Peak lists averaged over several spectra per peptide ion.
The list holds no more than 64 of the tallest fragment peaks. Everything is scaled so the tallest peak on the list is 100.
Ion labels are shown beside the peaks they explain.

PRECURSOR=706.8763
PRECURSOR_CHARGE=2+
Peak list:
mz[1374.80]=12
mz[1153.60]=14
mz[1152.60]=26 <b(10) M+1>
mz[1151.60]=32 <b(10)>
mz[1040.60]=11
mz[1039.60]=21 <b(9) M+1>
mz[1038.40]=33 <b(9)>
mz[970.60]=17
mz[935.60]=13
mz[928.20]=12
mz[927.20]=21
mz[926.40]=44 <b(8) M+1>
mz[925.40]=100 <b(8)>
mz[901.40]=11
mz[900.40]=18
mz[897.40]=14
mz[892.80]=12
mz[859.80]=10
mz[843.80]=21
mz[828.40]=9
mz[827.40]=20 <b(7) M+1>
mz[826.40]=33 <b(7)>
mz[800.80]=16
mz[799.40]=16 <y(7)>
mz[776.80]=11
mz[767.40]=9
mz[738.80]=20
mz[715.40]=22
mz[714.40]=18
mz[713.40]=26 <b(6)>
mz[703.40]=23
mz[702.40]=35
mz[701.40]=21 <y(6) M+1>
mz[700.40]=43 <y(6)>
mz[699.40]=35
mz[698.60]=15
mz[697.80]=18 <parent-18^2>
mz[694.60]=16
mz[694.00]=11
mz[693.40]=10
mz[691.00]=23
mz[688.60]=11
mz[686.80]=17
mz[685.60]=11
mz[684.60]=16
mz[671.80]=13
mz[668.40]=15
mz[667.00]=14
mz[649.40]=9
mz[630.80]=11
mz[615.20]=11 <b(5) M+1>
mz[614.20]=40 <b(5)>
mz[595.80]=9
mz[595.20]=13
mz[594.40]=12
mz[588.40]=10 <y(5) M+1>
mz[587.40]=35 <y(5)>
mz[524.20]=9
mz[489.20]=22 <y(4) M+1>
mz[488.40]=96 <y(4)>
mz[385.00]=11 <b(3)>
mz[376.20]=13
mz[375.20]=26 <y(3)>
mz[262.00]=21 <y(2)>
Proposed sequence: E(-18.01)IC(+57.02)NDVLVLLDK [0.99]
Mods: cyclisation to pyroglutamate on E1 and carbamidomethylation on C3; Matched intensity: 53%; Residues whose order the peaks leave open: E1-C3, N4-D5, D11-K12

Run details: Biological source: Danio rerio. Method used for fragmentation: CID. Fragments were measured at unit resolution, so match them within 0.5 m/z.